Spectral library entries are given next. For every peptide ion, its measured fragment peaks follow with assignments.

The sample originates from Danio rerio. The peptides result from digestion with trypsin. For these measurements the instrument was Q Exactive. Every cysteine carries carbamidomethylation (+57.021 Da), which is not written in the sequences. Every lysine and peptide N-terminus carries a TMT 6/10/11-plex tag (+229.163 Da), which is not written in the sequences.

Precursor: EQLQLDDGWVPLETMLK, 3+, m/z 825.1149
120.081|19
159.092|100 (imm W)
183.149|19 (internal PL-CO)
211.144|11 (internal PL)
230.171|64 (tag ion)
343.255|17
376.275|91 (y1)
487.271|37 (b2)
489.361|58 (y2)
560.400|16
600.358|37 (b3)
620.396|13 (y3)
658.398|43
700.423|14 (a4)
721.451|49 (y4)
723.464|12
728.416|66 (b4)
805.468|48
841.494|16 (b5)
956.524|17 (b6)
1060.631|82 (y7)
1065.577|13
1071.556|39 (b7)
1128.573|69 (b8)
1286.644|17
1648.513|15
How sure: confident, 99%

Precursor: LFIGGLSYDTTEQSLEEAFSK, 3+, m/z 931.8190
102.056|7 (imm E)
120.081|8 (imm F)
136.076|52 (imm Y)
185.093|7 (internal TT-H2O)
199.072|7
203.103|7 (internal TT)
216.099|7 (internal QS)
223.108|6 (internal SY-CO)
230.171|67 (tag ion)
241.083|9
251.103|8 (internal SY)
271.191|6
282.110|7
300.120|6
309.121|8
315.260|11 (a1)
343.253|38 (b1)
376.276|72 (y1)
462.330|8 (a2)
463.308|100 (y2)
490.323|51 (b2)
603.409|44 (b3)
610.378|79 (y3)
660.430|29 (b4)
681.417|36 (y4)
717.451|58 (b5)
792.450|7 (y5-H2O)
802.540|11 (a6)
810.460|41 (y5)
830.535|72 (b6)
899.557|36 (b7-H2O)
917.570|47 (b7)
939.499|34 (y6)
1062.623|9 (b8-H2O)
1080.628|9 (b8)
1139.621|10 (y8)
1195.653|41 (b9)
1252.696|7
1297.709|19
1397.758|16 (b11)
How sure: confident, 99%

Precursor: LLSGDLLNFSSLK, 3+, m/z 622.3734
120.081|32 (imm F)
136.076|5
230.170|24 (tag ion)
234.124|4
343.255|6 (b1)
359.252|3 (y1-NH3)
376.276|30 (y1)
383.638|3
456.339|5 (b2)
489.360|13 (y2)
543.371|4 (b3)
576.391|23 (y3)
643.435|4
663.424|18 (y4)
715.419|100 (b5)
800.509|5 (a6)
828.502|34 (b6)
941.583|4 (b7)
How sure: confident, 99%

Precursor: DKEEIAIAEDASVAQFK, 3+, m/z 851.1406
120.081|9 (imm F)
175.157|13
180.196|10
230.171|100 (tag ion)
329.238|18
342.015|13
376.276|62 (y1)
480.774|14 (b4++)
523.346|13 (y2)
537.316|14 (b5++)
572.834|59 (b6++)
629.375|13 (b7++)
664.895|16 (b8++)
717.380|43
722.439|40 (y4)
786.929|17 (b10++)
805.477|19
810.954|28
How sure: confident, 99%